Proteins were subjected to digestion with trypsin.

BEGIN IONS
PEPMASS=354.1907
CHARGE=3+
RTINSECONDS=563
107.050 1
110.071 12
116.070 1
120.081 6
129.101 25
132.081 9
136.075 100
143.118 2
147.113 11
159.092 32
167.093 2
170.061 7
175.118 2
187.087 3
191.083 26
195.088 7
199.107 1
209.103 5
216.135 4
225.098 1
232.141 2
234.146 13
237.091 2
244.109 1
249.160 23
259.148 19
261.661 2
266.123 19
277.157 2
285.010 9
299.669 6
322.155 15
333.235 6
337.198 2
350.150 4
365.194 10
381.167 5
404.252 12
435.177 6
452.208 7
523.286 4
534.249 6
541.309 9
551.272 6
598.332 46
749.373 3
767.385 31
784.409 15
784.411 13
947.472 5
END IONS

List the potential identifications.
LYWGHAVSK, 0.99

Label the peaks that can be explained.
110.071 -> imm. H; 129.101 -> y1-H2O; 136.075 -> imm. Y; 147.113 -> y1; 159.092 -> imm. W; 167.093 -> int GH-CO; 195.088 -> int GH; 209.103 -> int HA; 216.135 -> y2-H2O; 234.146 -> y2; 244.109 -> int WG; 249.160 -> a2; 259.148 -> b2-H2O; 266.123 -> int GHA; 277.157 -> b2; 299.669 -> y6++; 322.155 -> int YW-CO; 350.150 -> int YW; 365.194 -> int GHAV; 381.167 -> int WGH; 404.252 -> y4; 541.309 -> y5; 598.332 -> y6; 767.385 -> y7-NH3; 784.409 -> y7; 947.472 -> y8

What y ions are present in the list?
y1, y2, y4, y5, y6, y7 and y8.

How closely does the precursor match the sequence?
Compared with the calculated m/z (354.1907), the error amounts to +0.1 ppm.

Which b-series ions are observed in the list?
b2.